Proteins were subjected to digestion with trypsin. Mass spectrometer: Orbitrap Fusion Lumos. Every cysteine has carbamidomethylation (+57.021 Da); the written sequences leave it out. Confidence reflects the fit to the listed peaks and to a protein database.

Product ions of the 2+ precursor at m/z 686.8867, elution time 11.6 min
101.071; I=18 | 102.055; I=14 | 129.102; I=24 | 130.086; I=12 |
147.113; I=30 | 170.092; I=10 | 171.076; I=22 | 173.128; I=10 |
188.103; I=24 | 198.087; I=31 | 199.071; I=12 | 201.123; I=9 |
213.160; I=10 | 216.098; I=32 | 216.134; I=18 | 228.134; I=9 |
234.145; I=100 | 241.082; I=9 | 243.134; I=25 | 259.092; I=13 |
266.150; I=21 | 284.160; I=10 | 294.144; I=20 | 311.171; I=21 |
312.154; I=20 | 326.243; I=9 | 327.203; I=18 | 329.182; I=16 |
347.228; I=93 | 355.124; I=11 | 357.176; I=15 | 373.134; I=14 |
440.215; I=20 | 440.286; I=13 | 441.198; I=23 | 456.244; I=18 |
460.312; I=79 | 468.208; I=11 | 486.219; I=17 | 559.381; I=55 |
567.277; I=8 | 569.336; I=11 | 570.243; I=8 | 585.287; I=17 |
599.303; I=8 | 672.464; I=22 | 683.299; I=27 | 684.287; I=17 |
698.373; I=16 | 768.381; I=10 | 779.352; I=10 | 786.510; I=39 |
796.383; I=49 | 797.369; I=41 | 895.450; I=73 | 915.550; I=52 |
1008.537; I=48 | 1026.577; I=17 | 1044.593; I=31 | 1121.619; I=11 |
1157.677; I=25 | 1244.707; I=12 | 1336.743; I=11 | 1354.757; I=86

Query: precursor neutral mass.
It comes to 1371.759 Da, via (m/z − 1.00728) × 2.

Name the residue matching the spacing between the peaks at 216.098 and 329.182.
The interval measures 113.084 and matches leucine or isoleucine (L/I), residue mass 113.084.

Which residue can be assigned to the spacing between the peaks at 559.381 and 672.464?
The gap equals 113.083 and corresponds to leucine or isoleucine (L/I), which has a residue mass of 113.084.

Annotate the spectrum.
147.113 y(1) +K | 234.145 y(2) +S | 347.228 y(3) +L | 460.312 y(4) +I | 559.381 y(5) +V | 672.464 y(6) +I | 786.510 y(7) +N | 915.550 y(8) +E | 1044.593 y(9) +E | 1157.677 y(10) +L | 1244.707 y(11) +S | 216.098 b(2) +QS | 329.182 b(3) +L | 129.102 y(1)-H2O | 130.086 y(1)-NH3 | 216.134 y(2)-H2O | 1026.577 y(9)-H2O | 198.087 b(2)-H2O | 199.071 b(2)-NH3 | 311.171 b(3)-H2O | 312.154 b(3)-NH3 | 440.215 b(4)-H2O | 441.198 b(4)-NH3 | 570.243 b(5)-NH3 | 683.299 b(6)-H2O | 684.287 b(6)-NH3 | 796.383 b(7)-H2O | 797.369 b(7)-NH3 | 895.450 b(8)-H2O | 1008.537 b(9)-H2O | 1121.619 b(10)-H2O | 101.071 a(1) | 188.103 a(2) | 173.128 int SL-CO | 201.123 int SL | 213.160 int IV | 228.134 int NI | 241.082 int EE-H2O | 243.134 int LE | 259.092 int EE | 326.243 int IVI | 327.203 int NIV | 355.124 int EEN-H2O | 357.176 int ENI | 373.134 int EEN | 440.286 int NIVI | 456.244 int ENIV | 486.219 int LEEN | 102.055 Imm-E

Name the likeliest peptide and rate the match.
QSLEENIVILSK
Estimated probability: 0.99

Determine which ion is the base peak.
Ion y(2) is the peak at m/z 234.145: the last 2 residues (SK), charge 1+.

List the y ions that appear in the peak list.
y1, y2, y3, y4, y5, y6, y7, y8, y9, y10 and y11.

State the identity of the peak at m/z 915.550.
The peak at m/z 915.550 is the ion y(8), which here means the last 8 residues (ENIVILSK), charge 1+.

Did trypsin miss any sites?
No.